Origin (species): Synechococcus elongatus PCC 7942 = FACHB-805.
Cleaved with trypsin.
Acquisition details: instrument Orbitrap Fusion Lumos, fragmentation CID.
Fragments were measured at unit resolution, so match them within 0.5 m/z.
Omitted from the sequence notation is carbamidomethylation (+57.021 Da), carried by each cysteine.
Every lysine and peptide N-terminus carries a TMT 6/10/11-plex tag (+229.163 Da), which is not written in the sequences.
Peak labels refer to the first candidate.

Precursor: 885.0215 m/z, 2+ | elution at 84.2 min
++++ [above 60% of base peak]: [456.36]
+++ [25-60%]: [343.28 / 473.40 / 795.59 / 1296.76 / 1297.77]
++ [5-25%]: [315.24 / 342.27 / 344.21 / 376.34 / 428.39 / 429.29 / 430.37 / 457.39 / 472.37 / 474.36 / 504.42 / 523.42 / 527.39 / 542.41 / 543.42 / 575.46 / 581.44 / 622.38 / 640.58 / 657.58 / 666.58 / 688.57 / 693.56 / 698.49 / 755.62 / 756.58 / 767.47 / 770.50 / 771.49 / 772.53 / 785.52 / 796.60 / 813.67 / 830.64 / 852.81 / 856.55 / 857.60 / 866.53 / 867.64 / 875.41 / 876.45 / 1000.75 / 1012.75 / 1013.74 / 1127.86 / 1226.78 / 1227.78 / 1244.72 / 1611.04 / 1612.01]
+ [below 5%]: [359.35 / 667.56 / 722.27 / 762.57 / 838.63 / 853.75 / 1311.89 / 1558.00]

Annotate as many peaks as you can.
y1 +K	376.34
y2 +P	473.40
y8	1226.78
b1 +L	343.28
b2 +S	430.37
b3 +L	543.42
b4 +P	640.58
b6 +LN	867.64
b9 +QWD	1296.76
y1-NH3	359.35
y2-NH3	456.36
b4-H2O	622.38
a1	315.24
y2-NH3 isotope	457.39
y2 isotope	474.36
y8 isotope	1227.78
b9 isotope	1297.77

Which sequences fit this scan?
* LSLPLNQWDPK (0.99)